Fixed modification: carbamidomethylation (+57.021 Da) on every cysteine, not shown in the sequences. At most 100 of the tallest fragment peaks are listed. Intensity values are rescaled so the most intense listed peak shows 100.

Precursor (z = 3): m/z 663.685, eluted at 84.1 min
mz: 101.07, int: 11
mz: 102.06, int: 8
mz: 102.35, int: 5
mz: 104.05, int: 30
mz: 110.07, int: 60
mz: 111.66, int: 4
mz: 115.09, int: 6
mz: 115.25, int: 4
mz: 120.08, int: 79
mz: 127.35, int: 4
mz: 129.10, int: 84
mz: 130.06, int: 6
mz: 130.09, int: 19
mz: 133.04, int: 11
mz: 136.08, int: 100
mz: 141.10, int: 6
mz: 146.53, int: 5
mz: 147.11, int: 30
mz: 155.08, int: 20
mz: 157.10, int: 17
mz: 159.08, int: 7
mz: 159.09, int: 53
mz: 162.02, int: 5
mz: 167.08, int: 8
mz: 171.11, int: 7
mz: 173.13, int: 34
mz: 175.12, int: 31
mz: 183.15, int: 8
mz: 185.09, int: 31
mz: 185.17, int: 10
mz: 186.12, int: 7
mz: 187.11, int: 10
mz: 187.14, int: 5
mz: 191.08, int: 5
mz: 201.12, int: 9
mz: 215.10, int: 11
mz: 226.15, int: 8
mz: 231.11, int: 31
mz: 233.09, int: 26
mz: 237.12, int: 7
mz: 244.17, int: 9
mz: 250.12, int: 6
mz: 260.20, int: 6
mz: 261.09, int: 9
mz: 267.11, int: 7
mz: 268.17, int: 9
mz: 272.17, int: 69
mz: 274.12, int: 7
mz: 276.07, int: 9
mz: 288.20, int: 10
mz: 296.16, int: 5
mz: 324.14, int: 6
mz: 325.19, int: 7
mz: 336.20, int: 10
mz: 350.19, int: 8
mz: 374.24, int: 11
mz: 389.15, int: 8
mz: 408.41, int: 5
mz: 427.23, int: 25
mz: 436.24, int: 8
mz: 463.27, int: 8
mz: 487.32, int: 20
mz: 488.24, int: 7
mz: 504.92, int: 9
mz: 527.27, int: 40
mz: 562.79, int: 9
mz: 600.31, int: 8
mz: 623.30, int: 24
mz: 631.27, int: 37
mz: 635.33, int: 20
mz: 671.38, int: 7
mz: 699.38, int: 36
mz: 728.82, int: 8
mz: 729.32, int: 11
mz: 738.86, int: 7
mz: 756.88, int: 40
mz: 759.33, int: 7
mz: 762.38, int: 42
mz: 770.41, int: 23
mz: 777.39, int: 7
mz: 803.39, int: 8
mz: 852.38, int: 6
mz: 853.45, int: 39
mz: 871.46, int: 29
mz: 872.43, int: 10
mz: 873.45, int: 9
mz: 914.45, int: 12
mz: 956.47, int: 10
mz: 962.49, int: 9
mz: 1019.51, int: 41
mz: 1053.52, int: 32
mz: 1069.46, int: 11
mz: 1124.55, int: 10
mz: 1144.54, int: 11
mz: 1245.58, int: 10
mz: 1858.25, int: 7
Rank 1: TSRAPSVATVGSICDLNLK - 0.99
PTMs: only the fixed ones
Elemental formula: C83H145N25O29S
Calculated monoisotopic mass: 1988.0361 Da
Intensity explained: 28%
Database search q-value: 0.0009
Precursor neutral mass: 1988.033 Da
Peak annotations:
147.11 → y1+ +K
260.20 → y2+ +L
374.24 → y3+ +N
487.32 → y4+ +L
244.17 → y4++
762.38 → y6+ +CD
962.49 → y8+ +SI
1019.51 → y9+ +G
600.31 → b6+
699.38 → b7+ +V
350.19 → b7++
770.41 → b8+ +A
871.46 → b9+ +T
436.24 → b9++
129.10 → y1-H2O+
130.09 → y1-NH3+
853.45 → b9-H2O+
427.23 → b9-H2O++
671.38 → a7+
389.15 → internal ICD
133.04 → C(cam) immonium

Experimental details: Organisms in this study: Homo sapiens and Mus musculus. Conditions of this sample: material: exosomes from cell culture supernatant; extract: sequential ultracentrifugation, tryptic digest. Proteins were cut into peptides with trypsin. Acquired with HCD fragmentation.